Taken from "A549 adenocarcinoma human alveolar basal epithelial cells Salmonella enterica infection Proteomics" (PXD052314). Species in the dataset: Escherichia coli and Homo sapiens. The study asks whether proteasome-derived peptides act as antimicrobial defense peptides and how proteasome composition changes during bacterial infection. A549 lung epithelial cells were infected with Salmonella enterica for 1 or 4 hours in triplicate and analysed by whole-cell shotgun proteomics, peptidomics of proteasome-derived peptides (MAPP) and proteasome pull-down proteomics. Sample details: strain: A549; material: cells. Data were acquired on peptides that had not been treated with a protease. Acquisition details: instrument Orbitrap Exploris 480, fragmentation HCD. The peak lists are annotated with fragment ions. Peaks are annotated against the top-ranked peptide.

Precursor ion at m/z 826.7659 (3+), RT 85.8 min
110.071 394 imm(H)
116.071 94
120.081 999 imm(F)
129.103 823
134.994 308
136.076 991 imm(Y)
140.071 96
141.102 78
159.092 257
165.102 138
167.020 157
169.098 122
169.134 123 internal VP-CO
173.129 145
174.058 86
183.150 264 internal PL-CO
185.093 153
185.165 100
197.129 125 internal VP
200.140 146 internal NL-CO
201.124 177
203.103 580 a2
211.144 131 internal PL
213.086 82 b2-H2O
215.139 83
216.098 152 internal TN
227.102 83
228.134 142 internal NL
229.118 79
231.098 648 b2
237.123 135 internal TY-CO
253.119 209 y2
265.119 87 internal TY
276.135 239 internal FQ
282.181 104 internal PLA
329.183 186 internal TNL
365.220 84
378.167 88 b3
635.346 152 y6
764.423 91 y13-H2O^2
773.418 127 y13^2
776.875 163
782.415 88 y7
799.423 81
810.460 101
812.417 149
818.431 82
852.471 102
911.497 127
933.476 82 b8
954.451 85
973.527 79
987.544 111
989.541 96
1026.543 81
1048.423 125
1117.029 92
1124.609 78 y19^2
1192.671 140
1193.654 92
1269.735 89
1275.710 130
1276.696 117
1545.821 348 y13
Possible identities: {"TEFQTNLVPYPRIHFPLATYA": 0.90}
Elemental formula: C118H172N28O31
Neutral mass: 2477.276 Da
Order taken from the database: T1-E2, Q4-V8, P9-H14, P16-T19, Y20-A21